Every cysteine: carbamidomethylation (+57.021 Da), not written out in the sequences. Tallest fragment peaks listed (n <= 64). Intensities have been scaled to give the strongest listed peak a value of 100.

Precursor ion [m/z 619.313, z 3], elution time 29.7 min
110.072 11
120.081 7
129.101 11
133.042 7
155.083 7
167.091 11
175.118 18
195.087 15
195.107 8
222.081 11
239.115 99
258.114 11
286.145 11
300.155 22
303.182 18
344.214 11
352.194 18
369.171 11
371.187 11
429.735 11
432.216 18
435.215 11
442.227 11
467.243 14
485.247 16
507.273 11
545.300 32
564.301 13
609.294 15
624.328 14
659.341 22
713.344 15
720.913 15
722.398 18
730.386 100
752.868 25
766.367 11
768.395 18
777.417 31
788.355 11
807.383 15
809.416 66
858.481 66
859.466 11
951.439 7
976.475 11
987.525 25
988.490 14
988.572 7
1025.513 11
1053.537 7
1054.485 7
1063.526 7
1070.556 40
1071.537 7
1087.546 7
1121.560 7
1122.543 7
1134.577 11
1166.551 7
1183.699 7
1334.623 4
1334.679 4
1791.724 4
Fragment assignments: 175.118 = y1 +R, 303.182 = y2 +Q, 432.216 = y3 +E, 545.300 = y4 +L, 659.341 = y5 +N, 730.386 = y6 +A, 858.481 = y7 +K, 429.735 = y7²⁺, 987.525 = y8 +E, 1134.577 = y9 +M[Oxidation], 624.328 = y10²⁺ +L, 752.868 = y13²⁺ +DAA, 809.416 = y14²⁺ +L, 239.115 = b2 +TH, 352.194 = b3 +L, 609.294 = b6 +DAA, 435.215 = b8²⁺ +LM[Oxidation], 713.344 = y6-NH3, 1070.556 = y9-CH4SO, 777.417 = y14-CH4SO²⁺, 768.395 = b14-H2O²⁺, 300.155 = internal-LDA, 110.072 = H immonium
Top candidate: THLDAALM[Oxidation]EKANLEQR
Confidence in the match: almost certain, 99%
Not ruled out: none close
Modified residues: oxidation on M8
Bonds covered: 12 of 15
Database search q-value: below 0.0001

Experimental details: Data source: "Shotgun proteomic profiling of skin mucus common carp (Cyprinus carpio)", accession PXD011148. Sample source (organism): Cyprinus carpio. Experimental condition: material: skin mucus; treatment: non-exposed control; group: non-exposed control. The enzyme used for digestion was trypsin. Recorded on TripleTOF 5600.